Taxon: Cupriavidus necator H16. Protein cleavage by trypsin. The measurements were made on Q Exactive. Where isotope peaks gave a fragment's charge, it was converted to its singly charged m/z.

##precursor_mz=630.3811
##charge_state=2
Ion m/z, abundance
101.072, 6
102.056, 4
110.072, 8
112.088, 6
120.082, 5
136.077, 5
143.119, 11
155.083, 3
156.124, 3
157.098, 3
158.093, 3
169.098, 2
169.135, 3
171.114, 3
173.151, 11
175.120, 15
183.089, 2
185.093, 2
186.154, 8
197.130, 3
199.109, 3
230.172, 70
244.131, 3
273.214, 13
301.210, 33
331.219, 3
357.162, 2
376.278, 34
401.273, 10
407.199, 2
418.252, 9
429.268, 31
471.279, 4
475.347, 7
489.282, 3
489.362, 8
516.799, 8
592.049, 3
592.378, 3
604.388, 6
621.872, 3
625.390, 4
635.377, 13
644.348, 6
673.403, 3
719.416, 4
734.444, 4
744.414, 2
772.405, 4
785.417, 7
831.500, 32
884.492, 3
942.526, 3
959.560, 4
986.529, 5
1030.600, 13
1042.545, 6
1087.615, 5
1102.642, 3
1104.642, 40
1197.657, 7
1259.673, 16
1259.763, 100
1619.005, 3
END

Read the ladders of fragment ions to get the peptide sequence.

A precursor at m/z 630.3811 with charge 2+ means a neutral mass of 1258.748 Da.

Stepping through the y ions from the C-terminus, beginning from water plus a proton (19.018):
y1 376.278: +357.260 = K(+229.16)
y2 475.347: +99.069 = V
y3 635.377: +160.030 = C(+57.02)
y4 734.444: +99.067 = V
y5 831.500: +97.056 = P
y6 959.560: +128.060 = Q
Subtracting the last y ion from MH+: 300.19 = A with the terminal +229.16

We read the b series from the N-terminus, starting from a proton (1.007):
b1 301.210: +300.203 = A with the terminal +229.16
b2 429.268: +128.058 = Q
b4 625.390: +196.122 = a gap, perhaps P + V
b5 785.417: +160.027 = C(+57.02)
b6 884.492: +99.075 = V
MH+ - H2O - last b ion: 357.25 = K(+229.16)

Result: [+229.1629]-AQPVC[+57.0215]VK[+229.1629], 1258.747 Da (calculated).

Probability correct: 0.99
Ion assignments:
1259.763 → precursor
230.172 → whole tag
376.278 → y1
301.210 → b1
831.500 → y5
429.268 → b2
635.377 → y3
273.214 → a1
401.273 → a2
785.417 → b5
475.347 → y2
101.072 → Q immonium
625.390 → b4
734.444 → y4
959.560 → y6
621.872 → precursor-NH3 2+
884.492 → b6
942.526 → y6-NH3
357.162 → internal-PVC[+57.0215]